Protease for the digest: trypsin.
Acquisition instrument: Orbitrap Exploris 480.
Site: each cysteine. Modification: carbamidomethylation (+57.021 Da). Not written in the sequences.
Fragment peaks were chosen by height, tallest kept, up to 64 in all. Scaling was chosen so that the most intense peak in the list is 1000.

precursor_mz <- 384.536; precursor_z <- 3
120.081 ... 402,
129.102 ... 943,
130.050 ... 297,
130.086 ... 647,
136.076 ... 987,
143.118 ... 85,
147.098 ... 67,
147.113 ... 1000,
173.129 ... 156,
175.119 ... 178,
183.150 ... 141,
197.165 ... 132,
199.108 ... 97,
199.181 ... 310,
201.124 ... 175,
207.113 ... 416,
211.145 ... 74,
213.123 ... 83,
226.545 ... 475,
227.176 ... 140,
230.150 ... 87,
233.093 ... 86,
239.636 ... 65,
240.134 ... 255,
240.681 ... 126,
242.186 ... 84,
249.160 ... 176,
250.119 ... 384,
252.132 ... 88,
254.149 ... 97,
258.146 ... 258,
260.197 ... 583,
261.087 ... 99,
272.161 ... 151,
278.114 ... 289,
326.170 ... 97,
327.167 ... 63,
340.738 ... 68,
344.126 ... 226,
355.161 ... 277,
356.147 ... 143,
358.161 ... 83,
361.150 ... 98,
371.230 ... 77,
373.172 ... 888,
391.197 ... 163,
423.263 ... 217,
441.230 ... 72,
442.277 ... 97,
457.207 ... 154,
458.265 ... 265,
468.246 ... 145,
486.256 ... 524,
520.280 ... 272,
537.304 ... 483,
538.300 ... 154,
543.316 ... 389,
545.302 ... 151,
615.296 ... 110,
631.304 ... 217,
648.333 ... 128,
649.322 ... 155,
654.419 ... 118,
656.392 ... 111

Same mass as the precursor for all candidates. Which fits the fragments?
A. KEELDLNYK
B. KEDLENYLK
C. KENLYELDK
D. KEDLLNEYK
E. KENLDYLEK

Answer: B (KEDLENYLK). How many b and y ions match? 4 for A, 8 for B, 3 for C, 4 for D and 2 for E.

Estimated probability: 99%
Ions assigned: 129.102 [y1-H2O]; 130.086 [y1-NH3]; 136.076 [imm(Y)]; 147.113 [y1]; 230.150 [a2]; 240.134 [b2-H2O]; 242.186 [y2-H2O]; 250.119 [internal-NY-CO]; 258.146 [b2]; 260.197 [y2]; 278.114 [internal-NY]; 355.161 [b3-H2O]; 356.147 [b3-NH3]; 358.161 [internal-EDL]; 373.172 [b3]; 391.197 [internal-NYL]; 423.263 [y3]; 458.265 [a4]; 468.246 [b4-H2O]; 486.256 [b4]; 520.280 [y4-NH3]; 537.304 [y4]; 615.296 [b5]; 648.333 [y5-H2O]; 649.322 [y5-NH3]